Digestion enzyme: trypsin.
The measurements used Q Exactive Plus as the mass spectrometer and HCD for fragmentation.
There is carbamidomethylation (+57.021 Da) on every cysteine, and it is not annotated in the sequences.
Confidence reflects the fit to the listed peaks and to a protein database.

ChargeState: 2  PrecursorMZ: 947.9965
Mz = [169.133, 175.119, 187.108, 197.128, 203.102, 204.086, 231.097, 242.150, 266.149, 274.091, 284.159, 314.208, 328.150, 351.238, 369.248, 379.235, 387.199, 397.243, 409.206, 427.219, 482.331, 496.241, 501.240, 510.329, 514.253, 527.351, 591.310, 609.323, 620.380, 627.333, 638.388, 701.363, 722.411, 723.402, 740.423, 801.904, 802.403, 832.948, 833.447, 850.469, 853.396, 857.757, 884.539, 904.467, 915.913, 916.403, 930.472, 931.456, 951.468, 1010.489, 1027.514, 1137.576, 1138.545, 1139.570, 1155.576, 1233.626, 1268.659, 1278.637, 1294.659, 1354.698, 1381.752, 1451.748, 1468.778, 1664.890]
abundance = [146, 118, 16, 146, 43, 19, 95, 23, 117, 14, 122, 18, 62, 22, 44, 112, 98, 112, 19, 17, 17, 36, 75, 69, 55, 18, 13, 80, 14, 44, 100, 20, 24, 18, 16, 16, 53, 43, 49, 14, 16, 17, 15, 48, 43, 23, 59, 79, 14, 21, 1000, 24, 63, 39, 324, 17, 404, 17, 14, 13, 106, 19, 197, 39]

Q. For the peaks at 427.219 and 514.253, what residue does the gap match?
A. Gap: 87.034 | Match: serine (S) | Residue mass: 87.032

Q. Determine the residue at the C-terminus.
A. R, that is, arginine.

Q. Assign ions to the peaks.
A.
175.119,y1
387.199,y3
501.240,y4
701.363,y6
802.403,y7
930.472,y8
1027.514,y9
1155.576,y10
1268.659,y11
1381.752,y12
1468.778,y13
1664.890,y15
832.948,y15 2+
231.097,b2
328.150,b3
427.219,b4
514.253,b5
627.333,b6
740.423,b7
1010.489,y9-NH3
1137.576,y10-H2O
1138.545,y10-NH3
1451.748,y13-NH3
409.206,b4-H2O
496.241,b5-H2O
609.323,b6-H2O
722.411,b7-H2O
850.469,b8-H2O
1278.637,b12-NH3
203.102,a2
169.133,internal PV-CO
187.108,internal VS
197.128,internal PV
242.150,internal LQ
266.149,internal PVS-H2O
284.159,internal PVS
314.208,internal SIL
397.243,internal PVSI
510.329,internal PVSIL
638.388,internal PVSILQ
833.447,y15 2+ iso1

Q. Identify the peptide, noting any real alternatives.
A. TEPVSILQPQTTVNPDR
Match confidence: 0.99

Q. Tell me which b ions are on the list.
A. b2, b3, b4, b5, b6 and b7.

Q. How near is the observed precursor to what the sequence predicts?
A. The computed m/z is 947.9971; the error is therefore -0.6 ppm.

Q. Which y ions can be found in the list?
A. y1, y3, y4, y6, y7, y8, y9, y10, y11, y12, y13 and y15.

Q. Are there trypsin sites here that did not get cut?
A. Zero missed sites.